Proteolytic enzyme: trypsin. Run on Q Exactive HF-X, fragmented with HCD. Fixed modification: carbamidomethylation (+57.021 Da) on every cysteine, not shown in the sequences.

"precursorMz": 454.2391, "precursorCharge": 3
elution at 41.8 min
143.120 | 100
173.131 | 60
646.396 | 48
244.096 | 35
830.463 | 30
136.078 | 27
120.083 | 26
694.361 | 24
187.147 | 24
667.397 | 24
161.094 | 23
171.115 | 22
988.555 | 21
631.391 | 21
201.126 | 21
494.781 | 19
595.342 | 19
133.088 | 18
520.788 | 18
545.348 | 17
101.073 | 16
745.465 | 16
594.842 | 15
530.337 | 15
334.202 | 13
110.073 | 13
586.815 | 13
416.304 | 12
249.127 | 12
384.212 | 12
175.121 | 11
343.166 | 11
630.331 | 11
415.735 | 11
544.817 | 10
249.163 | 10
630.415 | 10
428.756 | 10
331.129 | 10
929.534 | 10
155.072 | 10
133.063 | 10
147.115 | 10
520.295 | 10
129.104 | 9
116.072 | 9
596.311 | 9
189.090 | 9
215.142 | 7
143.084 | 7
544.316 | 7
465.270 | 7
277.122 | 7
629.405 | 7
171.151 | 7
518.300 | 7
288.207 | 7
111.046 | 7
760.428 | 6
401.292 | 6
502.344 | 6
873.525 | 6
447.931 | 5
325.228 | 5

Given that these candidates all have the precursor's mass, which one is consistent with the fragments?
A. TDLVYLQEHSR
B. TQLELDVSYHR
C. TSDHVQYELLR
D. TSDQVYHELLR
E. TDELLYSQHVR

The answer is D. Matched b and y ions stand at 2 for A, 2 for B, 7 for C, 13 for D and 2 for E.

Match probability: 0.99
Fragment assignments: 830.463 (y6) | 136.078 (imm(Y)) | 667.397 (y5) | 161.094 (a2) | 520.788 (y8-NH3++) | 101.073 (imm(Q)) | 530.337 (y4) | 334.202 (y5++) | 110.073 (imm(H)) | 586.815 (y9++) | 175.121 (y1) | 343.166 (internal DQV) | 630.331 (y10++) | 415.735 (y6++) | 331.129 (internal SDQ) | 929.534 (y7) | 520.295 (y8-H2O++) | 189.090 (b2) | 465.270 (y7++) | 288.207 (y2) | 401.292 (y3)
Looks chimeric with: GLTVDQVTELRK [z=3] - 147.115 (y1) | 171.115 (b2) | 416.304 (y3) | 545.348 (y4) | 646.396 (y5) | 745.465 (y6) | 873.525 (y7) | 988.555 (y8)